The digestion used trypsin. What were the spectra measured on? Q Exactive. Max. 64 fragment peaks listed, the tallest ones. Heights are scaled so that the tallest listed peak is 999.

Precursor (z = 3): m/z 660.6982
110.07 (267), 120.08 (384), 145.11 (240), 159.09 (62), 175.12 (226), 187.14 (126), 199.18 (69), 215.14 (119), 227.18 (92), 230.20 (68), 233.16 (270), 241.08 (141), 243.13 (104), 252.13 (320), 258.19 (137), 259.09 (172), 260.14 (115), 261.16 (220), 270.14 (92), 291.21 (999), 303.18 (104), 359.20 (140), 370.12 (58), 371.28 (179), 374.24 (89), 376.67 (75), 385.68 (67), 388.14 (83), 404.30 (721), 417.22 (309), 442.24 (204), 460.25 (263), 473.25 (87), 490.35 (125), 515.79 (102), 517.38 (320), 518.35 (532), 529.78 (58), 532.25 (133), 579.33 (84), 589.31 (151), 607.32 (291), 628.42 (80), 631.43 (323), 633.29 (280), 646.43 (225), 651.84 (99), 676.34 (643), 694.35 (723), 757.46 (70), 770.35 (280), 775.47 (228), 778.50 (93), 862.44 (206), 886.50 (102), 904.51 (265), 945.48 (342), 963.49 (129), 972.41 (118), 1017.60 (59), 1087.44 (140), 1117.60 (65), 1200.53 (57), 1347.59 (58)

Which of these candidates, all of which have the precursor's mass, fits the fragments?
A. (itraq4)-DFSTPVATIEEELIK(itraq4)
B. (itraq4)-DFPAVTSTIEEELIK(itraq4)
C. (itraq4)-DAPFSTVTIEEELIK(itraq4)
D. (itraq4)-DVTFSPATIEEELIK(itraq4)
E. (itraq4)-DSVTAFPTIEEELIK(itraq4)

Answer: D
The number of matched b and y ions is 10 for A, 10 for B, 10 for C, 14 for D and 10 for E.

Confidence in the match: 99%
Fragment assignments: 291.21 [y1], 404.30 [y2], 517.38 [y3], 646.43 [y4], 775.47 [y5], 904.51 [y6], 1017.60 [y7], 260.14 [b1], 359.20 [b2], 460.25 [b3], 607.32 [b4], 694.35 [b5], 862.44 [b7], 963.49 [b8], 628.42 [y4-18], 757.46 [y5-18], 886.50 [y6-18], 442.24 [b3-18], 589.31 [b4-18], 676.34 [b5-18], 945.48 [b8-18], 579.33 [a4], 187.14 [TI-28 internal], 199.18 [LI-28 internal], 215.14 [TI internal], 227.18 [LI internal], 241.08 [EE-18 internal], 243.13 [IE internal], 252.13 [PAT-18 internal], 259.09 [EE internal], 270.14 [PAT internal], 370.12 [EEE-18 internal], 388.14 [EEE internal], 120.08 [F immonium], 145.11 [cleaved tag]